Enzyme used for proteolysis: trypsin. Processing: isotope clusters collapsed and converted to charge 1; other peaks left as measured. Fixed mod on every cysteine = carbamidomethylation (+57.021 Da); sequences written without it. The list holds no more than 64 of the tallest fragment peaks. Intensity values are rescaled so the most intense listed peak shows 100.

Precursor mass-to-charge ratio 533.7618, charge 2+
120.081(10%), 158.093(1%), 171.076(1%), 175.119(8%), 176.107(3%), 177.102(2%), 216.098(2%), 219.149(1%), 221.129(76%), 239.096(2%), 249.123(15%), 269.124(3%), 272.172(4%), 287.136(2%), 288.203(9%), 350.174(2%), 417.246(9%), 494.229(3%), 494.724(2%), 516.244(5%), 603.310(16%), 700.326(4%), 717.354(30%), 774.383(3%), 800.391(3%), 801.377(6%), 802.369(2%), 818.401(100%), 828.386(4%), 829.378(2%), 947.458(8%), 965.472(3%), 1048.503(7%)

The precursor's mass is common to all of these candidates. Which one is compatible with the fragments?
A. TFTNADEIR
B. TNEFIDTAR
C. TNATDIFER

A: TFTNADEIR.

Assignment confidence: 99%
Peak identities:
m/z 120.081: immonium F
m/z 158.093: y1-NH3
m/z 175.119: y1
m/z 216.098: internal TN
m/z 221.129: a2
m/z 249.123: b2
m/z 269.124: internal TNA-H2O
m/z 287.136: internal TNA
m/z 288.203: y2
m/z 350.174: b3
m/z 417.246: y3
m/z 603.310: y5
m/z 700.326: y6-NH3
m/z 717.354: y6
m/z 800.391: y7-H2O
m/z 801.377: y7-NH3
m/z 818.401: y7
m/z 947.458: y8-H2O
m/z 965.472: y8